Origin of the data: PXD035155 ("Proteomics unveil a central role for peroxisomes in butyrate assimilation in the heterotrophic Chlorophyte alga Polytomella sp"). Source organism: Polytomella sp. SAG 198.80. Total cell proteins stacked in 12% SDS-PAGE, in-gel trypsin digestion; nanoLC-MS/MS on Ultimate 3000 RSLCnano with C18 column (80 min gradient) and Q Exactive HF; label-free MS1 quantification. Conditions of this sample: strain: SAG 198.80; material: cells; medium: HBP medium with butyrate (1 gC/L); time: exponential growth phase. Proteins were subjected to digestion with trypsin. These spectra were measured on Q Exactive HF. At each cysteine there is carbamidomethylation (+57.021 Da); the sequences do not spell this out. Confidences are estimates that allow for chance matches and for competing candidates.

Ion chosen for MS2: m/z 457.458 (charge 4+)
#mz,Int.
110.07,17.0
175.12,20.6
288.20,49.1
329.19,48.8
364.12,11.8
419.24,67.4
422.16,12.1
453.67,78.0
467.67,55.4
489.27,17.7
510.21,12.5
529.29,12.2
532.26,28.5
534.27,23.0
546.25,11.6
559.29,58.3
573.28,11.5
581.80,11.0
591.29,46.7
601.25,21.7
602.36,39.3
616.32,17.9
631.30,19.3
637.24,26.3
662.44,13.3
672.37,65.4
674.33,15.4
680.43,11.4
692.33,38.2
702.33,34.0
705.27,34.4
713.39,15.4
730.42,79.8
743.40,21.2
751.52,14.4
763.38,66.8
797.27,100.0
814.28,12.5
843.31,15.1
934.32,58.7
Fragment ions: 797.27 b6-17, 419.24 y3, 763.38 y7, 934.32 b7-17, 467.67 b7-17^2, 288.20 y2, 591.29 y5, 692.33 y6, 637.24 b5-17, 534.27 y4, 175.12 y1, 110.07 imm. H, 674.33 y6-18, 364.12 b3-17, 573.28 y5-18
Assignment: QDHCLCHLATGDMLR (high, 99%)
Formula: C73H119N25O24S3; Theoretical neutral mass: 1825.8022 Da; Explained intensity: 46%; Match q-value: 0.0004